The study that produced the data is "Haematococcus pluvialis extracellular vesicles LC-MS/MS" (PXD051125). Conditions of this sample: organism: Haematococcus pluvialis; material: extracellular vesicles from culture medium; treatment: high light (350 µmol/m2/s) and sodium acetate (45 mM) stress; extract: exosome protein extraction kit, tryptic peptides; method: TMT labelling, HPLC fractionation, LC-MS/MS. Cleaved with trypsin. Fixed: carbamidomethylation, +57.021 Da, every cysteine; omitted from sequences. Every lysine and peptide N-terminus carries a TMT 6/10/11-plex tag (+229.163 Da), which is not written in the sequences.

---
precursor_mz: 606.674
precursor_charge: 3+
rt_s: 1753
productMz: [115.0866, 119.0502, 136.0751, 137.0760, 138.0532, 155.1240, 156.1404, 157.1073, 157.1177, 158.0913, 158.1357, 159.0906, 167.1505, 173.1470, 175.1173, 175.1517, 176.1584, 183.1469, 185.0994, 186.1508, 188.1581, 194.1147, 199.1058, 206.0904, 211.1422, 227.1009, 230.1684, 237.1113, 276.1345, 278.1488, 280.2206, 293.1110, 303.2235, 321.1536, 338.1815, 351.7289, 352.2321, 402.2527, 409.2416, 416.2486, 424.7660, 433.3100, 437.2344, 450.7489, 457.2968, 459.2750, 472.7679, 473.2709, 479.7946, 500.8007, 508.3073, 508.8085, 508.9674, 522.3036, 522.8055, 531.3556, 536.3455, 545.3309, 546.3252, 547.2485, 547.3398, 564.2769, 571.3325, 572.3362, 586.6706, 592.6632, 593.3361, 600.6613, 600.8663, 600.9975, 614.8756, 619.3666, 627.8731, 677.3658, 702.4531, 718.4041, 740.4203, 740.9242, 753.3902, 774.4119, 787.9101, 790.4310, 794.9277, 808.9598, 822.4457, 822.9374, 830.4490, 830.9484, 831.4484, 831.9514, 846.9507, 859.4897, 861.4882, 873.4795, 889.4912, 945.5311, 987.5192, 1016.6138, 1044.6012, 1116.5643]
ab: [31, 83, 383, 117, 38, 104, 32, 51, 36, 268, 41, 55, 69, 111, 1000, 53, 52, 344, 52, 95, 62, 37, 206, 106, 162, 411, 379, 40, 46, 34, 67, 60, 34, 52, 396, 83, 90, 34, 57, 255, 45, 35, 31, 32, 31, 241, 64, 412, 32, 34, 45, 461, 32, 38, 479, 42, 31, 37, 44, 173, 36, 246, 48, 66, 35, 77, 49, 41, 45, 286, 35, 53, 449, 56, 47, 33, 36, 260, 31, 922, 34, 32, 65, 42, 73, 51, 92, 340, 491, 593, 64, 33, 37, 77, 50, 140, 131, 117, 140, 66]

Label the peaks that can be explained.
y1 +R: 175.1173
y2 +Y: 338.1815
y4 +PE: 564.2769
y5 +L: 677.3658
y6 +P: 774.4119
y7 +V: 873.4795
y8 +N: 987.5192
y9 +E: 1116.5643
b2 +KD: 702.4531
b2++: 351.7289
b3++ +E: 416.2486
b4 +N: 945.5311
b4++: 473.2709
b5 +V: 1044.6012
b5++: 522.8055
b6++ +P: 571.3325
b7++ +L: 627.8731
b9++ +PE: 740.9242
b10++ +Y: 822.4457
y1-H2O: 157.1073
y1-NH3: 158.0913
y2-NH3: 321.1536
y4-NH3: 547.2485
b7-NH3++: 619.3666
a5: 1016.6138
precursor-NH3+++: 600.9975
int. PL-CO: 183.1469
int. PE-CO: 199.1058
int. PL: 211.1422
int. PE: 227.1009
int. EY: 293.1110
int. PLPE: 437.2344
immonium Y: 136.0751
cleaved tag: 230.1684

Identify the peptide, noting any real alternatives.
KDENVPLPEYR
Probability: 0.99

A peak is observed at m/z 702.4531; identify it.
m/z 702.4531 is b2: the first 2 residues (KD), charge 1+.

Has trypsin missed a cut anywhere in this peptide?
1 missed, following K1.

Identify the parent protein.
30S ribosomal protein 3, chloroplastic (HaLaN_05385, A0A699YLD0, Haematococcus lacustris), residues 157 to 167.